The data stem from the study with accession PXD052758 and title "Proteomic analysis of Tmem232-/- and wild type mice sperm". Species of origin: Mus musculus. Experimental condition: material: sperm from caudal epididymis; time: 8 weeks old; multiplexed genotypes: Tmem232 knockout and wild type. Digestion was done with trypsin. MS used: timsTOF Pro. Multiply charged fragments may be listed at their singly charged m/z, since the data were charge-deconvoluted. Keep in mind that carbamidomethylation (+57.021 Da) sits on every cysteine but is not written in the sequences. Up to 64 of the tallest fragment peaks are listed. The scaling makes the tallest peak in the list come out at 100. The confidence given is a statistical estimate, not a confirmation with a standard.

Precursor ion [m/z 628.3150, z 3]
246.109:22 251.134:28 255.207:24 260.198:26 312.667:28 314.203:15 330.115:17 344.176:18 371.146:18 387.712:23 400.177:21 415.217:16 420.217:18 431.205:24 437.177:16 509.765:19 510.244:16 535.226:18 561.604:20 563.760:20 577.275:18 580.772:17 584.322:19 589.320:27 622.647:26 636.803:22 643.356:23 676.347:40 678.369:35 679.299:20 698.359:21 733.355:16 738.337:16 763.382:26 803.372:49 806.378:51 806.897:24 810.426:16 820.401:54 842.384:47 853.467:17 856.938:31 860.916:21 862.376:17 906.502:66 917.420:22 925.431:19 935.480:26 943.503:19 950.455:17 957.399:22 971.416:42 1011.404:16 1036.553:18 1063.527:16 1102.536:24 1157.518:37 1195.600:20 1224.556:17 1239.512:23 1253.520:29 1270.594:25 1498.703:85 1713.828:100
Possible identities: {"GLTLVELWEGSSVDDIK with a sodium ion in place of a proton (+21.982 Da); the site is not settled": 0.90}
Assigned peaks: 260.198 (y2); 589.320 (y5); 676.347 (y6); 763.382 (y7); 820.401 (y8); 971.416 (y9); 1157.518 (y10); 1270.594 (y11); 1498.703 (y13); 856.938 (y15 2+); 1063.527 (b9); 803.372 (y8-NH3); 1102.536 (b10-H2O); 622.647 (p-NH3 3+)